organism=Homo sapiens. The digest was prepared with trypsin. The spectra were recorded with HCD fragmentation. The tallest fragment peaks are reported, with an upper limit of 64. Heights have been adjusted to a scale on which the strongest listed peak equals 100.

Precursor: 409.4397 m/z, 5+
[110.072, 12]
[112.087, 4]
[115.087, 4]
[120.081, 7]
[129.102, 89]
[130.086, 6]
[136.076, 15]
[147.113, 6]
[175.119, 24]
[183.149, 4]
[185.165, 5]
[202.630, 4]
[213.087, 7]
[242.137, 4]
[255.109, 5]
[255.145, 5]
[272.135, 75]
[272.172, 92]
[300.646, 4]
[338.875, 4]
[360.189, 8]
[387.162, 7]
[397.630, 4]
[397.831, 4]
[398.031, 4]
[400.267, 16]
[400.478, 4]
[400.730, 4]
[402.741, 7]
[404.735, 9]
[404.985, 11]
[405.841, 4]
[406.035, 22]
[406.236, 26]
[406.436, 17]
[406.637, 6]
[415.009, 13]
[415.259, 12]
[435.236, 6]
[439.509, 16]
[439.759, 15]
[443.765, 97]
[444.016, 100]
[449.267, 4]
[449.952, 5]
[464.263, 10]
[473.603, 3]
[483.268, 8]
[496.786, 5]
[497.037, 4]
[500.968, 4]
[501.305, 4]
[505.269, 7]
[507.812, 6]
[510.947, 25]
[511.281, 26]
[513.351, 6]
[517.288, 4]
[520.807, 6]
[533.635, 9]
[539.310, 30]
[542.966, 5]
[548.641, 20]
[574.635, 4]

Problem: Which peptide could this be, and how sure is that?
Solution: RDDRGPPQRPKLNLKPR
Probability correct: 99%
Other candidates: none

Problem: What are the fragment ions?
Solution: [(272.17, "y2"), (272.14, "b2"), (511.28, "b13^3+ isotope"), (406.24, "prec-NH3^5+ isotope"), (510.95, "b13^3+"), (175.12, "y1"), (406.04, "prec-NH3^5+"), (548.64, "b14^3+"), (406.44, "prec-NH3^5+ 2nd isotope"), (400.27, "y3"), (360.19, "b9^3+"), (387.16, "b3"), (406.64, "prec-NH3^5+ 3rd isotope"), (513.35, "y4"), (435.24, "b11^3+"), (255.15, "y2-NH3"), (255.11, "b2-NH3"), (300.65, "b5^2+"), (112.09, "Imm-R-NH3"), (405.84, "prec-H2O^5+")]

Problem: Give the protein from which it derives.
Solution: Eukaryotic translation initiation factor 4B (EIF4B, P23588), residues 323 to 339.

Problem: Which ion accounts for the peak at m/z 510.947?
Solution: The ion observed at m/z 510.947 is b13^3+. It represents the first 13 residues (RDDRGPPQRPKLN), charge 3+.

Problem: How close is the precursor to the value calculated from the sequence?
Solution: The m/z calculates to 409.4395, so the error is +0.6 ppm.